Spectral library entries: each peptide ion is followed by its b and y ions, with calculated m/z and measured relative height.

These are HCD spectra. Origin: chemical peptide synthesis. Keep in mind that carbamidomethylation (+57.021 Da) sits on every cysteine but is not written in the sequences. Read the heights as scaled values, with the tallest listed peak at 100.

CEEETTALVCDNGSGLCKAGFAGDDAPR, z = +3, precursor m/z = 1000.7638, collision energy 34
175.119 = 22% <y1>
272.172 = 15% <y2>
343.209 = 100% <y3>
458.236 = 63% <y4>
630.284 = 9% <y6>
701.321 = 12% <y7>
848.390 = 7% <y8>
905.411 = 27% <y9>
976.448 = 39% <y10>
1090.497 = 3% <y21++>
1176.539 = 6% <y23++>

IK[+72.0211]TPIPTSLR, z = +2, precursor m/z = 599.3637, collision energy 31
175.119 = 22% <y1>
287.171 = 4% <y5++>
288.203 = 5% <y2>
314.207 = 60% <b2>
392.240 = 5% <y7++>
415.255 = 32% <b3>
442.764 = 2% <y8++>
476.283 = 3% <y4>
512.308 = 6% <b4>
542.822 = 1% <y9++>
573.336 = 42% <y5>
625.392 = 1% <b5>
686.420 = 3% <y6>
783.472 = 100% <y7>
884.520 = 70% <y8>
1084.636 = 2% <y9>

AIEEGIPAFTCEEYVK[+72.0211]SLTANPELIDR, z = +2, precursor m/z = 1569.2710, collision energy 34
175.119 = 56% <y1>
185.128 = 18% <b2>
290.146 = 25% <y2>
314.171 = 17% <b3>
403.230 = 15% <y3>
500.235 = 47% <b5>
516.314 = 12% <y4>
742.409 = 100% <y6>
856.452 = 37% <y7>
927.489 = 16% <y8>
928.477 = 16% <b9>
1028.537 = 49% <y9>
1029.525 = 26% <b10>
1141.621 = 27% <y10>
1228.653 = 37% <y11>
1428.769 = 39% <y12>
1527.838 = 25% <y13>
1690.901 = 18% <y14>

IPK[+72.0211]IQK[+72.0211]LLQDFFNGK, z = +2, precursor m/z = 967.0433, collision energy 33
147.113 = 32% <y1>
204.134 = 37% <y2>
211.144 = 18% <b2>
318.177 = 9% <y3>
411.260 = 100% <b3>
483.305 = 3% <b7++>
524.344 = 12% <b4>
612.314 = 5% <y5>
652.403 = 9% <b5>
705.375 = 4% <y11++>
852.519 = 24% <b6>
855.400 = 4% <y7>
965.603 = 16% <b7>
1078.687 = 3% <b8>
1321.773 = 4% <b10>

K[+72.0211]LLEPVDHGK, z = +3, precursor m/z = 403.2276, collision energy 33
147.113 = 12% <y1>
171.100 = 6% <y3++>
204.134 = 52% <y2>
228.614 = 3% <y4++>
278.148 = 1% <y5++>
314.207 = 85% <b2>
326.674 = 39% <y6++>
327.197 = 1% <b5++>
341.193 = 95% <y3>
427.292 = 100% <b3>
456.220 = 77% <y4>
555.289 = 42% <y5>
556.334 = 35% <b4>
652.341 = 92% <y6>
781.384 = 8% <y7>
894.468 = 3% <y8>

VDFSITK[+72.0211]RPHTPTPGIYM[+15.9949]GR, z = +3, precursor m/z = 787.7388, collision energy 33
175.119 = 30% <y1>
215.103 = 100% <b2>
232.140 = 9% <y2>
362.171 = 32% <b3>
405.202 = 57% <y7++>
449.203 = 31% <b4>
455.726 = 7% <y8++>
504.253 = 5% <y9++>
510.280 = 7% <b8++>
542.239 = 14% <y4>
562.287 = 7% <b5>
623.306 = 5% <y11++>
627.336 = 30% <b10++>
663.335 = 11% <b6>
677.859 = 19% <b11++>
712.345 = 18% <y6>
749.883 = 17% <y13++>
776.910 = 11% <b13++>
809.397 = 87% <y7>
849.941 = 25% <y14++>
863.451 = 7% <b7>
900.465 = 88% <y15++>
957.007 = 44% <y16++>
992.020 = 30% <b17++>
1000.523 = 39% <y17++>
1007.498 = 100% <y9>
1019.552 = 22% <b8>
1065.538 = 7% <b18++>
1074.057 = 27% <y18++>
1108.546 = 13% <y10>
1131.570 = 24% <y19++>
1253.664 = 15% <b10>
1342.657 = 6% <y12>
1354.711 = 15% <b11>

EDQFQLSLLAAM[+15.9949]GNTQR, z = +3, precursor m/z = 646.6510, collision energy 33
175.119 = 85% <y1>
245.077 = 26% <b2>
361.666 = 6% <y6++>
373.135 = 16% <b3>
397.185 = 11% <y7++>
404.225 = 13% <y3>
518.268 = 24% <y4>
520.204 = 11% <b4>
575.290 = 100% <y5>
648.262 = 12% <b5>
722.325 = 51% <y6>
793.362 = 70% <y7>
848.378 = 9% <b7>
864.399 = 75% <y8>
961.463 = 8% <b8>
977.483 = 22% <y9>
1177.599 = 11% <y11>